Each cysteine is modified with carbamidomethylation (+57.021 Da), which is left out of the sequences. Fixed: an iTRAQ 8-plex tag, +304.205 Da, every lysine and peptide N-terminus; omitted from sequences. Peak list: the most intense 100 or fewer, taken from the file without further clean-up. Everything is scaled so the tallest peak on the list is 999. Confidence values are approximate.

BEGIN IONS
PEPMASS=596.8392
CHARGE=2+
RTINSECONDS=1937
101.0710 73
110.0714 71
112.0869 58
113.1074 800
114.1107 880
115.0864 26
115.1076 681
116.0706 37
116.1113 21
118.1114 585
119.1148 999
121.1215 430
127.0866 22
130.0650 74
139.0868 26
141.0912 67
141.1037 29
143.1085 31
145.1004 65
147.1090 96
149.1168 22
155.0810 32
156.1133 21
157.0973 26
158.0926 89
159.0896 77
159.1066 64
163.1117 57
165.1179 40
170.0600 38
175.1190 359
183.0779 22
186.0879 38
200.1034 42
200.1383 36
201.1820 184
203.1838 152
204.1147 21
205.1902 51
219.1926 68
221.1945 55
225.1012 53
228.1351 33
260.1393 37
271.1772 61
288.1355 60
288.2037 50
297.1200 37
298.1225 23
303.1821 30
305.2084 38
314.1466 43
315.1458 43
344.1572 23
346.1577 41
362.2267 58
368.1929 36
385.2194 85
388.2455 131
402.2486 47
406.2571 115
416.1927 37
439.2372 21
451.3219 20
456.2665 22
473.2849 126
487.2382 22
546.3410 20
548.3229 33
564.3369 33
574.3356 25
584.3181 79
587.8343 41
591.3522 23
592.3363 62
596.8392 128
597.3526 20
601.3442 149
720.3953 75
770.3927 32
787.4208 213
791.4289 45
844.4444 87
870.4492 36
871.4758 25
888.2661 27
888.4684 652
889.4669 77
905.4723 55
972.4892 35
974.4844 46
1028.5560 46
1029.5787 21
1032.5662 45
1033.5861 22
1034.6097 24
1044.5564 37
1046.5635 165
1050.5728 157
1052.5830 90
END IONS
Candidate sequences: {"TWQANLR": "very high"}
Mods: only the fixed ones | Formula: C46[13C]7H85N16[15N]O14 | Calculated monoisotopic mass: 1191.6667 Da | Error: -2.4 ppm | Share of listed intensity explained: 71% | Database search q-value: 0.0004 | Neutral mass: 1191.664 Da
Fragment assignments: y1 175.1190, y2 288.2037, y3 402.2486, y4 473.2849, y5 601.3442, y6 787.4208, b1 406.2571, b2 592.3363, b3 720.3953, b4 791.4289, b5 905.4723, y1-NH3 158.0926, y2-NH3 271.1772, y3-NH3 385.2194, y5-NH3 584.3181, y6-NH3 770.3927, b2-H2O 574.3356, b5-NH3 888.4684, a2 564.3369, precursor-H2O++ 587.8343, precursor++ 596.8392, int(AN) 186.0879, int(QA) 200.1034, int(NL-CO) 200.1383, int(NL) 228.1351, int(QAN) 314.1466, int(WQ) 315.1458, imm. Q 101.0710, imm. R-NH3 112.0869, imm. W 159.0896, tag reporter 113.1074, tag reporter 114.1107, tag reporter 115.1076, tag reporter 116.1113, tag reporter 118.1114, tag reporter 119.1148, tag reporter 121.1215, b5-NH3 iso1 889.4669

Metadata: The sample was prepared from Capra hircus. The sample: strain: Anhui white goat; material: ovary; itraq mix: prepubertal and pubertal ovaries. For digestion, trypsin was used. Spectra were acquired on Q Exactive HF.